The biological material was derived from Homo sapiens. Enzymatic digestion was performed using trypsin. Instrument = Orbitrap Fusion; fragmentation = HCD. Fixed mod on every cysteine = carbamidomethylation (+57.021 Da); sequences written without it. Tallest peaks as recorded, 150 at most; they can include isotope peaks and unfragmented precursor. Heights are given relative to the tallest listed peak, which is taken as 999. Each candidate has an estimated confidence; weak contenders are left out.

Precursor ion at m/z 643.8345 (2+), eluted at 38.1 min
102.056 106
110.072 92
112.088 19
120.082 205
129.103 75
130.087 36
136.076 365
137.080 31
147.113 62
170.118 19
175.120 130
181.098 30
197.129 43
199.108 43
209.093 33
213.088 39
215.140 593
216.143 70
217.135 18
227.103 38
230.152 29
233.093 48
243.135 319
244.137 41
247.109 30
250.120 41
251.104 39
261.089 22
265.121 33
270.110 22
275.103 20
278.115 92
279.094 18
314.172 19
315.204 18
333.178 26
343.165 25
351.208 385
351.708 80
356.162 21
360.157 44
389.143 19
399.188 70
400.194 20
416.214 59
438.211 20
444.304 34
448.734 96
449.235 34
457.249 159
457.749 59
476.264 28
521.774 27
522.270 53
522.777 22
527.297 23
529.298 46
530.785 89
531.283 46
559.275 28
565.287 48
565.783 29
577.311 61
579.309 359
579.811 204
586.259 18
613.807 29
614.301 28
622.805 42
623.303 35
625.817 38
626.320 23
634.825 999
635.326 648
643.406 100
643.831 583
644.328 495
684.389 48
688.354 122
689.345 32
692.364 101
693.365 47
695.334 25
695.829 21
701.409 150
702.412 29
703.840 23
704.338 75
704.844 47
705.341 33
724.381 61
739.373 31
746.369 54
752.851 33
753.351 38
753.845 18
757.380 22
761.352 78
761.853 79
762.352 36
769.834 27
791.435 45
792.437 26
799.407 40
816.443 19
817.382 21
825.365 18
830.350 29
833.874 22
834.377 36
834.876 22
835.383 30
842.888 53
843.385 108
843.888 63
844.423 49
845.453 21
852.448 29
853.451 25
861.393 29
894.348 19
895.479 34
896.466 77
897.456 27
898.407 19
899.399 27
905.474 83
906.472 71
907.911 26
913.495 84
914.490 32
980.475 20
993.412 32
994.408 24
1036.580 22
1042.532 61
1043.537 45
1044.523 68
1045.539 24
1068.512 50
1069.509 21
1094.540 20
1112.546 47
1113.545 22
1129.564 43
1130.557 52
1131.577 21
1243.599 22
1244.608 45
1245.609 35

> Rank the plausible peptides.
EPFPDGAELRR (0.99)

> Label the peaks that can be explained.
{"102.056": "a1+", "112.088": "immonium R-NH3", "120.082": "immonium F", "175.120": "y1+", "199.108": "a2+", "209.093": "b2-H2O+", "213.088": "internal PD", "215.140": "internal EL-CO", "216.143": "internal EL-CO isotope", "227.103": "b2+", "243.135": "internal EL", "244.137": "internal EL isotope", "270.110": "internal PDG", "314.172": "internal AEL", "351.208": "y6++", "351.708": "y6++ isotope", "356.162": "b3-H2O+", "360.157": "internal FPD", "444.304": "y3+", "448.734": "y8-NH3++", "449.235": "y8-NH3++ isotope", "457.249": "y8++", "457.749": "y8++ isotope", "521.774": "y9-H2O++", "522.270": "y9-NH3++", "530.785": "y9++", "531.283": "y9++ isotope", "579.309": "y10++", "579.811": "y10++ isotope", "586.259": "b5+", "634.825": "p-H2O++", "635.326": "p-H2O++ isotope", "643.831": "p++", "644.328": "p++ isotope", "684.389": "y6-NH3+", "701.409": "y6+", "702.412": "y6+ isotope", "799.407": "y7-NH3+", "816.443": "y7+", "895.479": "y8-H2O+", "896.466": "y8-NH3+", "913.495": "y8+", "1042.532": "y9-H2O+", "1043.537": "y9-H2O+ isotope", "1094.540": "b10-H2O+", "1112.546": "b10+", "1113.545": "b10+ isotope"}

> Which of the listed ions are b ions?
b2, b5 and b10.

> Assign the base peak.
That's p-H2O++ at m/z 634.825, in other words the whole peptide after loss of water.